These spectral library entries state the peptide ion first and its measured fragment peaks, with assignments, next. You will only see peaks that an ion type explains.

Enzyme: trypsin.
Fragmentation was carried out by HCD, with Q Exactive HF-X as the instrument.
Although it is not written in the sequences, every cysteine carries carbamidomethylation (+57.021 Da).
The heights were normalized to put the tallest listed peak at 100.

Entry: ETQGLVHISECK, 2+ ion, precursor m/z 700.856
101.073 33 immonium Q
129.104 75 y1-H2O
147.115 48 y1
213.090 23 b2-H2O
307.147 66 y2
341.149 27 b3-H2O
398.172 48 b4-H2O
523.224 79 y4
576.803 23 y10-H2O++
577.298 53 y10-NH3++
636.316 86 y5
691.850 100 parent-H2O++
773.371 95 y6
872.440 68 y7
1042.548 67 y9
Est. probability: 0.99